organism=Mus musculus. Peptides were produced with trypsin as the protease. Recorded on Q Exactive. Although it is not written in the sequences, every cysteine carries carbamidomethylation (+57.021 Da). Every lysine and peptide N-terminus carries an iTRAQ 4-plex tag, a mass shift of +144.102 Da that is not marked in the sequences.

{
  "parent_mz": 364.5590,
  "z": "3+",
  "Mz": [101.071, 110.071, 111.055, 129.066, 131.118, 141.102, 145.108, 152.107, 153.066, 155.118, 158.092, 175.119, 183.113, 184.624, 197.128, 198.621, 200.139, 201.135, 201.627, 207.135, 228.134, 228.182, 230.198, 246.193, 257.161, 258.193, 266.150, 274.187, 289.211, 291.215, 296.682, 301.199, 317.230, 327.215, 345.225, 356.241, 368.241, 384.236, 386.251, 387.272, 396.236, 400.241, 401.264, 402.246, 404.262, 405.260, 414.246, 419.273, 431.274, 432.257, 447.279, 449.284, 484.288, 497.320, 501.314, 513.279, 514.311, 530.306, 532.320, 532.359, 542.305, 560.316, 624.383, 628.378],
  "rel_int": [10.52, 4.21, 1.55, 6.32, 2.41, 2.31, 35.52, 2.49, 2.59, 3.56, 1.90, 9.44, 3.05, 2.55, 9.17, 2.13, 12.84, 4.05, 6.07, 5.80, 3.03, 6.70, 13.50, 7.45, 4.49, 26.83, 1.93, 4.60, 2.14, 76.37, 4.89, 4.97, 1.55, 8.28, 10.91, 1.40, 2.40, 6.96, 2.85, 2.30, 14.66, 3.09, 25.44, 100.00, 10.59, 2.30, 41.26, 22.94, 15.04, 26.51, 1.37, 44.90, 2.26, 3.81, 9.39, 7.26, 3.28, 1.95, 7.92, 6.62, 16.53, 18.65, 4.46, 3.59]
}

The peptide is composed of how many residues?
A total of 7 residues.

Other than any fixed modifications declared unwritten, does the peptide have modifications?
No, none.

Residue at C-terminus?
K, that is, lysine.

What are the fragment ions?
y1 +K = 291.215 | y2 +Q = 419.273 | y3 +L = 532.359 | b1 +L = 258.193 | b2 +S = 345.225 | b3 +S = 432.257 | b4 +Q = 560.316 | y1-NH3 = 274.187 | y2-H2O = 401.264 | y2-NH3 = 402.246 | y2-NH3^2+ = 201.627 | b2-H2O = 327.215 | b3-H2O = 414.246 | b4-H2O = 542.305 | a1 = 230.198 | a2 = 317.230 | a3 = 404.262 | a4 = 532.320 | immonium Q = 101.071 | tag ion = 145.108

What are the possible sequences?
LSSQLQK [firm]

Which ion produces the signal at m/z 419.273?
Identity of m/z 419.273: y2 - the last 2 residues (QK), charge 1+.